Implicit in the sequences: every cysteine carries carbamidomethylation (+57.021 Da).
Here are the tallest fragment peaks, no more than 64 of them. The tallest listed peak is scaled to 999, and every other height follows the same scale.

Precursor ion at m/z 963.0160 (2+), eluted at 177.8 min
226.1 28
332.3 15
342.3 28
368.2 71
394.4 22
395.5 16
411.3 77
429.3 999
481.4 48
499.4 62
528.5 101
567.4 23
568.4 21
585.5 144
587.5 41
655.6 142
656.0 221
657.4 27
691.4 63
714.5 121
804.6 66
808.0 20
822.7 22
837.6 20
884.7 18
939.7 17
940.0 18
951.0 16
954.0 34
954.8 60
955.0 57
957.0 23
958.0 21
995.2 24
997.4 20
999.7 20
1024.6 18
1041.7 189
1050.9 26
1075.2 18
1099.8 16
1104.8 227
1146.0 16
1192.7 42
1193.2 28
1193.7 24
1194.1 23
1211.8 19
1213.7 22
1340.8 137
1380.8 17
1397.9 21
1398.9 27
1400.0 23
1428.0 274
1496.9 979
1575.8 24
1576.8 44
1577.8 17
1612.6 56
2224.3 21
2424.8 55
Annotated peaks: 332.3 -> y3 | 429.3 -> y4 | 528.5 -> y5 | 585.5 -> y6 | 714.5 -> y7 | 1041.7 -> y10 | 884.7 -> b8 | 999.7 -> b9 | 1211.8 -> b11 | 1340.8 -> b12 | 1397.9 -> b13 | 1496.9 -> b14 | 411.3 -> y4-H2O | 567.4 -> y6-H2O | 1024.6 -> y10-NH3 | 954.0 -> prec-H2O++
Proposed sequence: ALCDVVLIDIVEGVPQGK (90%)
Modifications: only the fixed ones | Calculated mass: 1924.0339 Da | Bond coverage: 7 of 17 | Species: Desulfonema limicola | Precursor neutral mass: 1924.017 Da | Residues the ladder does not order: A1-I8, I10-V11, Q16-K18

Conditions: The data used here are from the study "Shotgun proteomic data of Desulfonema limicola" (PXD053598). Source species: Desulfonema limicola str. Jadebusen. Digestion protease: trypsin. Instrument used: Bruker Daltonics amaZon series. Fragment m/z values are accurate only to about 0.5.